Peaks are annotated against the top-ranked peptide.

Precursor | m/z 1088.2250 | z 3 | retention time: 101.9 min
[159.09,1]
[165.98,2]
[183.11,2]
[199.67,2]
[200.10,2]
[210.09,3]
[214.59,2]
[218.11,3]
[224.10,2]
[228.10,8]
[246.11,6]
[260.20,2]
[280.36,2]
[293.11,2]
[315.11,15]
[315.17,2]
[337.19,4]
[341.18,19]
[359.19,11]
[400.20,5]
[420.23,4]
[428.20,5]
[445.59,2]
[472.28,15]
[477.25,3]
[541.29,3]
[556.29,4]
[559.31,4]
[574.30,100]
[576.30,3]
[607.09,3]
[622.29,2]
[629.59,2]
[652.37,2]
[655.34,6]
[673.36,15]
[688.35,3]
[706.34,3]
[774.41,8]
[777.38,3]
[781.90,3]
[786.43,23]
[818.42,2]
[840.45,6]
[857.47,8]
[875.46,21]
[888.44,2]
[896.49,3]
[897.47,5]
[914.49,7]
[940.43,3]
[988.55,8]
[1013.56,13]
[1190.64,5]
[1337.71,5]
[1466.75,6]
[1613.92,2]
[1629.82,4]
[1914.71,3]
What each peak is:
m/z 260.20: y2
m/z 420.23: y3
m/z 477.25: y4
m/z 574.30: y5
m/z 337.19: y6++
m/z 774.41: y7
m/z 875.46: y8
m/z 988.55: y9
m/z 1190.64: y11
m/z 1337.71: y12
m/z 1466.75: y13
m/z 1629.82: y14
m/z 246.11: b2
m/z 359.19: b3
m/z 472.28: b4
m/z 559.31: b5
m/z 786.43: b7
m/z 857.47: b8
m/z 914.49: b9
m/z 1013.56: b10
m/z 228.10: b2-H2O
m/z 341.18: b3-H2O
m/z 541.29: b5-H2O
m/z 655.34: b6-H2O
m/z 840.45: b8-NH3
m/z 896.49: b9-H2O
m/z 897.47: b9-NH3
m/z 218.11: a2
m/z 293.11: int. YE
m/z 315.11: int. PGC(+57.02)
m/z 315.17: int. LSN
m/z 428.20: int. PGC(+57.02)I
Peptide call: (+57.02)-STLLSNLAGVYSEVAAYEFTTLTTVPGC(+57.02)IK (confidence 75%); something else (confidence 25%)
Observed mass: 3261.653 Da

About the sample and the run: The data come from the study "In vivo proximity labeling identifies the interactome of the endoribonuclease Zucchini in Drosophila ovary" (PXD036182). The sample under study is from Drosophila melanogaster. Recorded for this sample: material: ovary; genotype: transgenic Zucchini-TurboID; treatment: bait: Zucchini-TurboID; extract: streptavidin-enriched biotinylated peptides. The enzyme used for digestion was trypsin. The spectra come from Orbitrap Eclipse, and fragmentation was by HCD.